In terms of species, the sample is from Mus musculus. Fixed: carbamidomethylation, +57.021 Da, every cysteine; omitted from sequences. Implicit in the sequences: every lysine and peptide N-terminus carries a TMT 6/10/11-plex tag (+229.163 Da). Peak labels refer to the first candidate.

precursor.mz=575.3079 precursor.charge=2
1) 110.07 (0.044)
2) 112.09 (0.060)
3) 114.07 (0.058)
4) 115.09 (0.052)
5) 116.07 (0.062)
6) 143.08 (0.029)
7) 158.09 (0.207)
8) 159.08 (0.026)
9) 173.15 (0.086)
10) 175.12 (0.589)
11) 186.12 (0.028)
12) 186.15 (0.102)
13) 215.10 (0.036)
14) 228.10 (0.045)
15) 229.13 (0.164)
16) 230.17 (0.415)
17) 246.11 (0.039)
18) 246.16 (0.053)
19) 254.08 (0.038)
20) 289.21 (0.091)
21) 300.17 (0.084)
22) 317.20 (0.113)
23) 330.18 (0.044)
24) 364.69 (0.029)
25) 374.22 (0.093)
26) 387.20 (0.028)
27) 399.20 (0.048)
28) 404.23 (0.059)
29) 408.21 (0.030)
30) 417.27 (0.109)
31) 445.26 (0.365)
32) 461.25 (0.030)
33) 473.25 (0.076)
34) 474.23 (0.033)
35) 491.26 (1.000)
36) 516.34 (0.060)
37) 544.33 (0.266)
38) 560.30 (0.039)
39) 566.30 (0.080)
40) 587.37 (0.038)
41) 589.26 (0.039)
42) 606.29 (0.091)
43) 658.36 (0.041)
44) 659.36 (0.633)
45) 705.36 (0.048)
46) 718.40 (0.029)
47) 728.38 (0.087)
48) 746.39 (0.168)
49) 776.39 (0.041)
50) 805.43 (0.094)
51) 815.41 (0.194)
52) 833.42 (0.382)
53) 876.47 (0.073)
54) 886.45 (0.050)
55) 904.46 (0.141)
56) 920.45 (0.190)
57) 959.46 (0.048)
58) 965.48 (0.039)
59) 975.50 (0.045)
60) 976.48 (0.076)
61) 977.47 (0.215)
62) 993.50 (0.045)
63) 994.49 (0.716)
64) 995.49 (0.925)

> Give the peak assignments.
175.12 → y_1
246.16 → y_2
404.23 → y_4
491.26 → y_5
606.29 → y_6
705.36 → y_7
776.39 → y_8
317.20 → b_1
374.22 → b_2
445.26 → b_3
544.33 → b_4
659.36 → b_5
746.39 → b_6
833.42 → b_7
904.46 → b_8
975.50 → b_9
158.09 → y_1-NH3
229.13 → y_2-NH3
300.17 → y_3-NH3
387.20 → y_4-NH3
473.25 → y_5-H2O
474.23 → y_5-NH3
589.26 → y_6-NH3
408.21 → y_9-H2O^2+
728.38 → b_6-H2O
815.41 → b_7-H2O
886.45 → b_8-H2O
289.21 → a_1
417.27 → a_3
516.34 → a_4
718.40 → a_6
805.43 → a_7
876.47 → a_8
566.30 → prec-H2O^2+
115.09 → internal AA-CO
143.08 → internal AA
159.08 → internal SA
215.10 → internal VN(deam)
228.10 → internal SSA-H2O
246.11 → internal SSA
112.09 → immonium R-NH3
230.17 → tag ion

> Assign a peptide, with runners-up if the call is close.
SGAVN(deam)SSAAR
Confidence in the match: confident, 99%